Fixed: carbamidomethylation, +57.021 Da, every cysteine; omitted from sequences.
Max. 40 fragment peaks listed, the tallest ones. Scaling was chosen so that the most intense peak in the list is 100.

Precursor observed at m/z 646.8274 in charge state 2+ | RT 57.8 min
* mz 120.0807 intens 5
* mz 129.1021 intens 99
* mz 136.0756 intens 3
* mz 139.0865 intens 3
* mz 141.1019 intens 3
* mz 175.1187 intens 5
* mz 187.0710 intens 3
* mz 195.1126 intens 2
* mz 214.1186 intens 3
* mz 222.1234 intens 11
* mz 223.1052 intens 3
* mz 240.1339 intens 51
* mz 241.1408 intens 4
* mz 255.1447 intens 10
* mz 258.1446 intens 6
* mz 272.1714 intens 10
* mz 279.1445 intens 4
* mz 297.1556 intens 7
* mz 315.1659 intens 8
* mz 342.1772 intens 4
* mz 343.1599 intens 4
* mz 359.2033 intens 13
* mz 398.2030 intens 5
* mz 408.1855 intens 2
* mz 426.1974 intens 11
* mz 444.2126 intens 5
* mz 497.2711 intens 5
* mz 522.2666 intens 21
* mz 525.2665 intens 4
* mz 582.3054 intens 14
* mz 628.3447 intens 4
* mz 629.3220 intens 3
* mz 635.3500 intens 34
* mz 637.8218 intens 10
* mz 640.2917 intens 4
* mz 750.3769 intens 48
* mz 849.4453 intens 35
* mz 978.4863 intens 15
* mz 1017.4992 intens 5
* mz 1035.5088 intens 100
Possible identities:
- EKGEVDIYSPR | 0.99
Precursor error: -0.5 ppm | Share of listed intensity explained: 73% | Cleavages seen: 10 of 10 | Taxon: Fervidobacterium pennivorans
Matched peaks:
m/z 175.1187: y1
m/z 272.1714: y2
m/z 359.2033: y3
m/z 522.2666: y4
m/z 635.3500: y5
m/z 750.3769: y6
m/z 849.4453: y7
m/z 978.4863: y8
m/z 1035.5088: y9
m/z 582.3054: y10^2
m/z 258.1446: b2
m/z 315.1659: b3
m/z 444.2126: b4
m/z 255.1447: y2-NH3
m/z 342.1772: y3-NH3
m/z 1017.4992: y9-H2O
m/z 240.1339: b2-H2O
m/z 297.1556: b3-H2O
m/z 426.1974: b4-H2O
m/z 525.2665: b5-H2O
m/z 640.2917: b6-H2O
m/z 637.8218: precursor-H2O^2
m/z 187.0710: int GE
m/z 136.0756: immonium Y

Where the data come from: Derived from Fervidobacterium pennivorans DSM 9078. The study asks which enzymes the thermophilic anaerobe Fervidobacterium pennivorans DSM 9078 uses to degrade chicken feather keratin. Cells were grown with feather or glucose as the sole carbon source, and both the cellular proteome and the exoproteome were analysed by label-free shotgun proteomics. The digestion used trypsin. Recorded on Orbitrap Exploris 480.